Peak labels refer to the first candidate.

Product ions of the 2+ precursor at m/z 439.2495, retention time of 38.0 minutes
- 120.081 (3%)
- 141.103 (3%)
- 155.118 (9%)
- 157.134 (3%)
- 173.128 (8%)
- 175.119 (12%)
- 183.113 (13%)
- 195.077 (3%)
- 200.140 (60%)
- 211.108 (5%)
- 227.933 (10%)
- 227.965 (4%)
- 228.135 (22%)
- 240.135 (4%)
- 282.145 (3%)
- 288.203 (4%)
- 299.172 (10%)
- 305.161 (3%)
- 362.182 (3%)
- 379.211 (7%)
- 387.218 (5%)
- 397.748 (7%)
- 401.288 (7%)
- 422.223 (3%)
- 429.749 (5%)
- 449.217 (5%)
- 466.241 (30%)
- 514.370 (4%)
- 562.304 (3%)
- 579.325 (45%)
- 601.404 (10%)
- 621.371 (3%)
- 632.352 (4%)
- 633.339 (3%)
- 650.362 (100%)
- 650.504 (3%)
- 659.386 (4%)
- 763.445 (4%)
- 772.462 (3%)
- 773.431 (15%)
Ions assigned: 650.36 = y6, 200.14 = a2, 579.33 = y5, 466.24 = y4, 228.14 = b2, 175.12 = y1, 299.17 = b3, 379.21 = y3, 449.22 = y4-NH3, 211.11 = b2-NH3, 763.45 = y7, 632.35 = y6-H2O, 633.34 = y6-NH3, 120.08 = imm(F), 562.30 = y5-NH3, 282.15 = b3-NH3, 362.18 = y3-NH3, 305.16 = y2-NH3
Best hit: NLALSGFR (99%)
Modified residues: none | Elemental formula: C39H64N12O11 | Calculated mass: 876.4818 Da | Mass error: +3.1 ppm | Explained intensity: 71% | Cleavages seen: 6 of 7 | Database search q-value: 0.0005

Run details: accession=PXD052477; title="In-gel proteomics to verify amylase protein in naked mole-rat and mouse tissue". Species in the dataset: Mus musculus and Heterocephalus glaber. Conditions of this sample: extract: in-gel tryptic digest. enzyme=trypsin. Spectra from Orbitrap Exploris 480, fragmentation method HCD.